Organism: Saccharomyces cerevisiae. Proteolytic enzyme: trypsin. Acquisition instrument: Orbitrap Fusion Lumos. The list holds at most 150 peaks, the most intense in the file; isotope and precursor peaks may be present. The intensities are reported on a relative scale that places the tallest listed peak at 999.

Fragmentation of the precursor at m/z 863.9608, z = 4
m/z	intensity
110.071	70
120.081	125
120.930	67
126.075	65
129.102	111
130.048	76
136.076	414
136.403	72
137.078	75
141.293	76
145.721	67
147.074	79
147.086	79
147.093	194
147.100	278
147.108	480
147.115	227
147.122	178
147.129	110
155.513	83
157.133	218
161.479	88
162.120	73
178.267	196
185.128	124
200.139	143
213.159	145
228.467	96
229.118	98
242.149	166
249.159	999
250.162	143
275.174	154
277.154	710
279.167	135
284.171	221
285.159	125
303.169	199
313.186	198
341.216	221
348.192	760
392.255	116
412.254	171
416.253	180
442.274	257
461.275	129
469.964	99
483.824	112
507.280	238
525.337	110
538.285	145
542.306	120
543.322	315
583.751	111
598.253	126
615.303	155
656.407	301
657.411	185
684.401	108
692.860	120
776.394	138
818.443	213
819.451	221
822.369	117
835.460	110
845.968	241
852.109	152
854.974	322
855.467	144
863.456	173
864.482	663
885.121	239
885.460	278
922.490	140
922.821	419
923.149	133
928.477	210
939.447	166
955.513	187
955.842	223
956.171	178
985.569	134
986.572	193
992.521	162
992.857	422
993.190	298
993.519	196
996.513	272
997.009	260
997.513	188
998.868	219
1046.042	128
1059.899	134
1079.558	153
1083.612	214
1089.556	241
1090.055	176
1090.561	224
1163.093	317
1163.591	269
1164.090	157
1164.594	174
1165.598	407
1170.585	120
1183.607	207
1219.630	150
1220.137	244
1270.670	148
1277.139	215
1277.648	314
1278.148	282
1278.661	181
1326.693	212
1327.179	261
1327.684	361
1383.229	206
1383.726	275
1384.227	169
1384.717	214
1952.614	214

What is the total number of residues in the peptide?
Residue count: 32.

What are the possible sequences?
YIALQVIVDIFSVHGNTVVDGEGKVDSISLHK (prob. 0.90)

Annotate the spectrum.
- imm H, 110.07
- imm F, 120.08
- y1-H2O, 129.10
- imm Y, 136.08
- imm Y 13C, 137.08
- y1, 147.12
- a2, 249.16
- a2 13C, 250.16
- b2, 277.15
- y2, 284.17
- internal-ALQ, 313.19
- internal-LQV, 341.22
- b3, 348.19
- internal-ALQV, 412.25
- b4, 461.28
- y10++, 542.31
- y6, 684.40
- y13++, 692.86
- b15-H2O++, 819.45
- y26+++, 922.49
- y26+++ 13C, 922.82
- y26+++ 13C2, 923.15
- y27+++, 955.51
- y27+++ 13C, 955.84
- y27+++ 13C2, 956.17
- y19++, 996.51
- y19++ 13C, 997.01
- y19++ 13C2, 997.51
- y20++, 1046.04
- y10, 1083.61
- y21++, 1089.56
- y21++ 13C, 1090.06
- y21++ 13C2, 1090.56
- y22++, 1163.09
- y22++ 13C, 1163.59
- y22++ 13C2, 1164.09
- y22++ 13C3, 1164.59
- y23++, 1219.63
- y23++ 13C, 1220.14
- y24++, 1277.14
- y24++ 13C, 1277.65
- y24++ 13C2, 1278.15
- y25++, 1326.69
- y26++, 1383.23
- y26++ 13C, 1383.73
- y26++ 13C2, 1384.23
- y26++ 13C3, 1384.72

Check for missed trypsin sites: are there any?
It contains 1, located after K24.

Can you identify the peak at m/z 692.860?
The peak at m/z 692.860 is assigned to y13++, which represents the last 13 residues (DGEGKVDSISLHK), charge 2+.

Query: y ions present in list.
y1, y2, y6, y10, y13, y19, y20, y21, y22, y23, y24, y25, y26 and y27.

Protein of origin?
Condensin complex subunit 3 (YCG1, Q06680), residues 657 to 688.